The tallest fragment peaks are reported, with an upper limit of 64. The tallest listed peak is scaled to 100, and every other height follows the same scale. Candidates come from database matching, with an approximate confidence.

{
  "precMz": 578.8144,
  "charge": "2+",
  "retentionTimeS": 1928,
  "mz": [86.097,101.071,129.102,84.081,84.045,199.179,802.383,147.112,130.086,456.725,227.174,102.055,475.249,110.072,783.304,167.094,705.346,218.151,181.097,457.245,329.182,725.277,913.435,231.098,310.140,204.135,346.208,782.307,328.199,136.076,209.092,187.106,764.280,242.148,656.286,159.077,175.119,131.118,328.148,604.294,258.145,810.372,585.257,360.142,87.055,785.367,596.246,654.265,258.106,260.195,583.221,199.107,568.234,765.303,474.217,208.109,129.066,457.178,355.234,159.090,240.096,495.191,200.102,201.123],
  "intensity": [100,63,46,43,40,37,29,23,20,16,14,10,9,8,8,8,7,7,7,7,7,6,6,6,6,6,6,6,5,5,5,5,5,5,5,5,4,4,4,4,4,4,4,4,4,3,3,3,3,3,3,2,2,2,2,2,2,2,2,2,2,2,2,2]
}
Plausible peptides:
1. LLQPTEEQAK | 0.99
Elemental formula: C50H85N13O18
Calculated monoisotopic mass: 1155.6136 Da
Bonds covered: 8 of 9
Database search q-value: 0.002
Species: Trypanosoma brucei
Order taken from the database: none
Interpreted peaks:
mz,ion
84.045,E-H2O immonium
84.081,K-NH3 immonium
86.097,L/I immonium
101.071,Q immonium
102.055,E immonium
129.102,y1-H2O+
130.086,y1-NH3+
147.112,y1+
181.097,int. PT-H2O
199.107,int. PT
199.179,a2+
200.102,int. QA
201.123,y2-NH3+
218.151,y2+
227.174,b2+
231.098,int. TE
240.096,int. EQ-H2O
242.148,int. LQ
258.106,int. EQ
310.140,int. PTE-H2O
328.148,int. PTE
328.199,y3-H2O+
329.182,y3-NH3+
346.208,y3+
355.234,b3+
360.142,int. TEE
456.725,y8-H2O++
457.245,y4-H2O+
475.249,y4+
604.294,y5+
656.286,int. PTEEQA
705.346,y6+
785.367,y7-NH3+
802.383,y7+
913.435,y8-NH3+

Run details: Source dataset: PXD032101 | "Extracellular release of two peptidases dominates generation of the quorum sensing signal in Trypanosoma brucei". The biological source of the sample is Trypanosoma brucei. Sample details: material: culture supernatant (released proteins); medium: Creek's Minimal Medium without serum; time: stumpy form; extract: acetone-precipitated protein, in-gel trypsin digest. The enzyme used for digestion was trypsin. Note that the instrument was Q Exactive.